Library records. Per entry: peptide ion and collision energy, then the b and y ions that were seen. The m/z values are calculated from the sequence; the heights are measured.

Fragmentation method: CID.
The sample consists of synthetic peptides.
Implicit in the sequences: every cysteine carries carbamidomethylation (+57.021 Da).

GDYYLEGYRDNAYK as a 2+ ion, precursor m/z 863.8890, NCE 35
310.176 5 y2
336.119 4 b3
381.213 2 y3
465.227 1 y7^2
493.738 1 y8^2
495.256 11 y4
499.182 3 b4
558.259 2 y9^2
559.251 1 b9^2
610.283 5 y5
612.266 3 b5
614.801 6 y10^2
673.786 1 b11^2
696.333 6 y11^2
709.305 3 b12^2
741.309 3 b6
766.384 7 y6
777.865 100 y12^2
790.836 1 b13^2
798.330 1 b7
835.378 1 y13^2
929.448 4 y7
961.394 1 b8
986.469 35 y8
1115.512 22 y9
1117.495 5 b9
1228.596 13 y10
1232.522 21 b10
1346.565 4 b11
1391.659 3 y11
1417.602 18 b12
1554.722 1 y12
1580.665 15 b13

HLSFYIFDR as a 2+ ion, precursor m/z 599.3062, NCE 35
175.119 2 y1
243.129 1 b4^2
251.150 32 b2
290.146 6 y2
324.661 1 b5^2
338.182 2 b3
357.184 1 y5^2
381.203 1 b6^2
430.719 1 y6^2
437.214 3 y3
454.737 1 b7^2
474.235 1 y7^2
485.251 2 b4
512.250 1 b8^2
530.777 2 y8^2
550.298 8 y4
648.314 3 b5
713.362 10 y5
761.398 4 b6
860.430 13 y6
908.466 1 b7
947.462 100 y7
1023.493 7 b8
1060.546 17 y8

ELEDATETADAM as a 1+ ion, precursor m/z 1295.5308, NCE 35
407.159 1 y4
487.203 1 b4
508.207 2 y5
558.241 3 b5
637.250 4 y6
659.288 6 b6
738.297 5 y7
788.331 14 b7
809.335 3 y8
889.379 14 b8
924.362 37 y9
960.416 25 b9
1053.404 4 y10
1075.443 53 b10
1146.480 100 b11
1166.488 1 y11

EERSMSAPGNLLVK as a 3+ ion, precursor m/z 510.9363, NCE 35
147.113 1 y1
180.136 1 y3^2
246.181 1 y2
259.092 1 b2
317.137 1 b5^2
359.265 1 y3
360.653 1 b6^2
370.737 100 y7^2
396.171 14 b7^2
406.255 7 y8^2
415.194 1 b3
444.698 1 b8^2
449.771 7 y9^2
472.349 1 y4
473.208 1 b9^2
502.226 8 b4
515.292 1 y10^2
530.230 1 b10^2
586.392 1 y5
586.772 1 b11^2
633.266 1 b5
636.858 1 y12^2
643.314 6 b12^2
643.414 6 y6
692.848 2 b13^2
701.380 1 y13^2
720.298 2 b6
740.466 40 y7
791.335 16 b7
811.504 1 y8
898.536 1 y9
945.409 1 b9

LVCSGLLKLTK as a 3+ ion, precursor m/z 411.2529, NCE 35
147.113 1 y1
181.126 1 y3^2
213.160 12 b2
245.173 1 y4^2
248.160 1 y2
301.715 1 y5^2
358.257 1 y6^2
361.245 1 y3
373.190 1 b3
386.768 1 y7^2
430.284 5 y8^2
436.257 1 b8^2
460.222 1 b4
489.340 1 y4
492.799 1 b9^2
510.300 100 y9^2
517.244 1 b5
543.323 1 b10^2
559.834 12 y10^2
602.424 1 y5
630.328 1 b6
715.508 1 y6
743.412 1 b7
772.529 1 y7
859.561 1 y8
871.507 1 b8
984.591 1 b9
1019.592 1 y9

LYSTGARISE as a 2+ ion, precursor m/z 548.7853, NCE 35
235.092 8 y2
277.155 28 b2
288.161 1 y5^2
348.177 2 y3
364.187 9 b3
367.196 1 y7^2
375.201 1 b7^2
410.712 6 y8^2
431.743 1 b8^2
465.234 6 b4
475.259 8 b9^2
492.243 10 y9^2
504.278 10 y4
522.256 14 b5
575.315 12 y5
593.293 1 b6
632.336 62 y6
733.384 23 y7
749.394 6 b7
820.416 100 y8
862.478 14 b8
949.510 8 b9
983.479 4 y9

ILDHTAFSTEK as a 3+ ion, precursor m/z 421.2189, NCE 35
147.113 1 y1
189.105 1 y3^2
227.175 11 b2
232.621 1 y4^2
240.134 1 b4^2
276.155 2 y2
290.658 2 b5^2
306.155 3 y5^2
326.177 5 b6^2
341.674 1 y6^2
342.202 1 b3
377.203 3 y3
392.198 2 y7^2
399.711 1 b7^2
443.227 1 b8^2
460.727 6 y8^2
464.235 7 y4
479.261 3 b4
518.241 100 y9^2
558.272 4 b10^2
574.783 90 y10^2
580.309 1 b5
611.304 11 y5
651.346 11 b6
682.341 2 y6
783.388 2 y7
798.414 1 b7
885.446 1 b8
920.447 1 y8
986.494 1 b9
1035.474 1 y9

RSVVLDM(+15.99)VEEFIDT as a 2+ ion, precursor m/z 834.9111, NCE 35
235.092 1 y2
244.140 1 b2
343.209 2 b3
348.177 3 y3
409.215 1 b7^2
442.277 5 b4
458.750 1 b8^2
495.245 4 y4
523.271 2 b9^2
555.361 10 b5
587.792 21 b10^2
624.288 4 y5
661.326 100 b11^2
670.388 7 b6
717.869 66 b12^2
753.330 4 y6
775.382 37 b13^2
817.424 11 b7
852.399 1 y7
916.492 11 b8
999.434 1 y8
1045.535 12 b9
1114.461 2 y9
1174.577 30 b10
1227.545 3 y10
1321.646 27 b11
1326.613 1 y11
1425.682 1 y12
1434.730 8 b12